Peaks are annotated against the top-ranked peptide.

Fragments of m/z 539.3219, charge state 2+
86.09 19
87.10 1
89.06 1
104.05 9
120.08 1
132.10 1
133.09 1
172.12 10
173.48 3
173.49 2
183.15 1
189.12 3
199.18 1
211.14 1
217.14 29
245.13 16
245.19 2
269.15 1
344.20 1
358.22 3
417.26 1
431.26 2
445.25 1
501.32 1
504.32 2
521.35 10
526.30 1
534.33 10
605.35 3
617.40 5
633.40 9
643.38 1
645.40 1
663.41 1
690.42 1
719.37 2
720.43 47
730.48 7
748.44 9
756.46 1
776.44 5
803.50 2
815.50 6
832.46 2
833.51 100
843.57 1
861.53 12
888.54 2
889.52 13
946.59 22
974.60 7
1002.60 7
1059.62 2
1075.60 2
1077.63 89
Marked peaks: y1 (132.10), y2 (189.12), y5 (534.33), y6 (633.40), y7 (720.43), y8 (833.51), y9 (946.59), b2 (245.13), b3 (358.22), b4 (445.25), b6 (643.38), b8 (889.52), y8-H2O (815.50), b5-H2O (526.30), a2 (217.14), a8 (861.53), p (1077.63), imm L/I (86.09), imm M (104.05), imm F (120.08)
Hits: {"MLLSVVFVGL": 0.99}
Mods: none; Calculated monoisotopic mass: 1076.6304 Da; Precursor mass error: -1.1 ppm; Neutral mass: 1076.629 Da

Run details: Sample from Homo sapiens. Experimental condition: run type: fraction series; strain: SK-N-MC expressing HLA-A*02:01; material: cells; health: Ewing sarcoma; treatment: untreated; extract: HLA class I peptides (bb7.2 immunoprecipitation); fraction: 6. Protease treatment was omitted before the peptides were measured. The spectra were recorded on Orbitrap Fusion.